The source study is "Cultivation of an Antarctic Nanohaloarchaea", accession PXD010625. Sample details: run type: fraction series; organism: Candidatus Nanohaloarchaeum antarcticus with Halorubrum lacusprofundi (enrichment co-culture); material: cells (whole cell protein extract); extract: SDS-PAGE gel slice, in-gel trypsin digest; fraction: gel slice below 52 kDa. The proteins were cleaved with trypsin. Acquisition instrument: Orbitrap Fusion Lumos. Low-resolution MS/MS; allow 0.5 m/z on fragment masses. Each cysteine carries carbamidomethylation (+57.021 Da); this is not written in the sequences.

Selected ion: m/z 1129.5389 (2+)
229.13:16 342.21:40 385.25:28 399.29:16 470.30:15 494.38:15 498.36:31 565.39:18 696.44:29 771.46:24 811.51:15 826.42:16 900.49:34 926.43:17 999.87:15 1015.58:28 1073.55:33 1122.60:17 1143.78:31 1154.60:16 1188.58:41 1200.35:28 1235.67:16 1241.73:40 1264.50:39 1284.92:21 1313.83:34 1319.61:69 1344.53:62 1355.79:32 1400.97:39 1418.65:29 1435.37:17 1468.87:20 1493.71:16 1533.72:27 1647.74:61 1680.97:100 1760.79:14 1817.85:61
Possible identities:
  IDLVGINDVMDFDDMAYLAK (99%)
Theoretical neutral mass: 2257.0647 Da
Matched intensity: 49%
Bonds covered: 15 of 19
Residues whose order the peaks leave open: I1-D2, Y17-K20
Marked peaks: y4 at 494.38, y5 at 565.39, y6 at 696.44, y7 at 811.51, y8 at 926.43, y9 at 1073.55, y10 at 1188.58, y11 at 1319.61, y12 at 1418.65, y13 at 1533.72, y14 at 1647.74, y15 at 1760.79, y16 at 1817.85, y18 2+ at 1015.58, b2 at 229.13, b3 at 342.21, b5 at 498.36, y16-H2O 2+ at 900.49, a5 at 470.30